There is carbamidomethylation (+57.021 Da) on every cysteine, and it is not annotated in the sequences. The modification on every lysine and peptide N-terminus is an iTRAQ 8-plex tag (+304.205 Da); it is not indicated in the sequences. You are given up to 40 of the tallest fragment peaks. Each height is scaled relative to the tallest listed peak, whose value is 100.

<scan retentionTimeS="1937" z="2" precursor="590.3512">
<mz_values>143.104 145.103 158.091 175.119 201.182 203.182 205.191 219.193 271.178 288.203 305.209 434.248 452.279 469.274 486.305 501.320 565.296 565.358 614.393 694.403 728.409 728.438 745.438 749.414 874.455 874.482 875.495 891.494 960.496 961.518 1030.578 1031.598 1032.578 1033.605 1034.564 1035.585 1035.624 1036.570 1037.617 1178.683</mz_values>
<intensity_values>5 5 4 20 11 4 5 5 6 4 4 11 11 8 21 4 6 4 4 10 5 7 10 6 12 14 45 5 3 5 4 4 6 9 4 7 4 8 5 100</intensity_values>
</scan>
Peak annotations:
175.119	y1 +R
288.203	y2 +L
486.305	y4 +PT
728.438	y6 +LE
452.279	b1 +F
565.358	b2 +L
694.403	b3 +E
158.091	y1-NH3
271.178	y2-NH3
469.274	y4-NH3
874.482	b5-H2O
Candidate sequences:
- FLEPTLR	0.99
Modified residues: only the fixed ones; Chemical formula: C48[13C]7H90N13[15N]O14; Theoretical neutral mass: 1178.6966 Da; Precursor mass error: -7.4 ppm; Share of listed intensity explained: 27%; Bonds covered: 5 of 6; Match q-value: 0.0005; From protein: Aspartate--tRNA ligase, cytoplasmic (DARS1, A0ABI7YHC1); Residues: 339-345; Measured neutral mass: 1178.688 Da; Stretches of unproven order: P4-T5
Likely co-fragmented peptide: EMLAAALR, 2+, precursor 589.85. Ions: b2 565.296, y6 614.393, y7 745.438, b4 749.414, b6 891.494

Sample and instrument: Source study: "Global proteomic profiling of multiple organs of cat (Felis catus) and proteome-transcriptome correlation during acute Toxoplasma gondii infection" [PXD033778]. Sample species: Felis catus. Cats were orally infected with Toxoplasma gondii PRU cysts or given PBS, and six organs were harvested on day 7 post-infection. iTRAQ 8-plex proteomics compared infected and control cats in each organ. Proteolysis: trypsin. Recorded on TripleTOF 5600.